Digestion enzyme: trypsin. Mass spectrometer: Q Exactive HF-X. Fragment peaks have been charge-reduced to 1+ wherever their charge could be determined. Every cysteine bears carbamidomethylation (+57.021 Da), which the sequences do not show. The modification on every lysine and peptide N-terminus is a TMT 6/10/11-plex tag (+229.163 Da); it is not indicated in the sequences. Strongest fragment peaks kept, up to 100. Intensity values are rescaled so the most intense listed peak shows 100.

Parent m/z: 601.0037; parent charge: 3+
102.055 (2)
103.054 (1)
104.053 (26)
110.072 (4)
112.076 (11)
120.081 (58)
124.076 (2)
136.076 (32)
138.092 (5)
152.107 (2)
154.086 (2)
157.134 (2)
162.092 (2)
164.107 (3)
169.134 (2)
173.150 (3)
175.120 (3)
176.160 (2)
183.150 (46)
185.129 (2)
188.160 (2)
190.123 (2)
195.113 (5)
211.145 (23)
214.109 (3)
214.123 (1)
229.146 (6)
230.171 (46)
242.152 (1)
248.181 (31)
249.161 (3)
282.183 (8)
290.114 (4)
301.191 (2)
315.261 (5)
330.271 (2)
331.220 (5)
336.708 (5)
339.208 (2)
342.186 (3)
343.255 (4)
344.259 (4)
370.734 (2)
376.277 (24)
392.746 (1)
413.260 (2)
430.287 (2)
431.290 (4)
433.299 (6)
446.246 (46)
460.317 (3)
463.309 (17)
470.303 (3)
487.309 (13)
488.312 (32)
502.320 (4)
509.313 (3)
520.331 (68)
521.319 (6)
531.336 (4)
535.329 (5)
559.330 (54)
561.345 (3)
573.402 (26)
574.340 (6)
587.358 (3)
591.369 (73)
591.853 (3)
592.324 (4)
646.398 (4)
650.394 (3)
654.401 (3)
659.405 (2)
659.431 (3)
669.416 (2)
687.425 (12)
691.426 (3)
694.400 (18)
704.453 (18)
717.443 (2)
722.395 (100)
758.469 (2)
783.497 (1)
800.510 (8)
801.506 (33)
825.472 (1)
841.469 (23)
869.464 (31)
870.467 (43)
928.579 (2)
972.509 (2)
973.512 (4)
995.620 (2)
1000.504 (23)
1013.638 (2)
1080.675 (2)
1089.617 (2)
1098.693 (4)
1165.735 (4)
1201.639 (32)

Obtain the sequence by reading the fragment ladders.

From precursor m/z 601.0037 and charge 3+, the neutral mass comes to 1799.989 Da.

Reading the y ions from the C-terminus, with water plus a proton (19.018) as the start:
y1 376.277: +357.259 = K(+229.16)
y2 463.309: +87.032 = S
y3 520.331: +57.022 = G
y4 591.369: +71.038 = A
y5 704.453: +113.084 = L/I
y6 801.506: +97.053 = P
What remains between the final y ion and the whole peptide (MH+)? 999.49 = a stretch of undetermined residues

b ions: N-terminus first, starting mass one proton (1.007):
b1 331.220: +330.213 = T with the terminal +229.16
b2 446.246: +115.026 = D
b3 559.330: +113.084 = L/I
b4 722.395: +163.065 = Y
b5 869.464: +147.069 = F
b6 1000.504: +131.040 = M

The peptide in the match is TDLYFMPLAGSK, at 1799.990 Da by calculation. The masses do not tell L from I, so that choice is not read from the ladders.

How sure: 99%
Annotation:
immonium M: 104.053
immonium F: 120.081
immonium Y: 136.076
LA-CO internal: 157.134
PL-CO internal: 183.150
LA internal: 185.129
PL internal: 211.145
whole tag: 230.171
LAG internal: 242.152
PLA internal: 282.183
b1: 331.220
MPL internal: 342.186
y1: 376.277
y6-NH3 2+: 392.746
b2: 446.246
y2: 463.309
y3-H2O: 502.320
y3: 520.331
a3: 531.336
b3: 559.330
y4-NH3: 574.340
y4: 591.369
y5-NH3: 687.425
a4: 694.400
y5: 704.453
b4: 722.395
y6-H2O: 783.497
y6: 801.506
a5: 841.469
b5: 869.464
a6: 972.509
b6: 1000.504